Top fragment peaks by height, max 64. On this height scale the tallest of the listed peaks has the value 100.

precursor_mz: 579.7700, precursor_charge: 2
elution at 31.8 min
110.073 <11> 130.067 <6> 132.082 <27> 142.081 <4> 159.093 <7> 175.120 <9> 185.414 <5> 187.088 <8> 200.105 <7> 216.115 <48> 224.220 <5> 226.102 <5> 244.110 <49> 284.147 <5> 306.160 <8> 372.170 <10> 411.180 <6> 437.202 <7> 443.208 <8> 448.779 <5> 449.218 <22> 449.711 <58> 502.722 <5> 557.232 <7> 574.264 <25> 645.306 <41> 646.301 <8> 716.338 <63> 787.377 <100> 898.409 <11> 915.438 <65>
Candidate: GWQAAAHMMR
Conf.: near certain
Modifications: none; Elemental formula: C49H75N17O12S2; Theoretical neutral mass: 1157.5223 Da; Precursor mass error: +2.8 ppm; Share of listed intensity explained: 84%; Protein: Protein phosphatase 1 regulatory subunit 37 (PPP1R37, O75864); Residues: 179-188
Assigned peaks: y7 at 787.377 | y8 at 915.438 | y6 at 716.338 | y8-17^2 at 449.711 | b2 at 244.110 | a2 at 216.115 | y5 at 645.306 | y4 at 574.264 | y8-17 at 898.409 | imm. H at 110.073 | b3 at 372.170 | y1 at 175.120 | y2 at 306.160 | b4 at 443.208 | y3 at 437.202 | imm. W at 159.093 | y4-17 at 557.232 | int(QA) at 200.105 | b2-18 at 226.102

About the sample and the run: Sample from Homo sapiens. Digested with trypsin. Peptide fragmentation: HCD.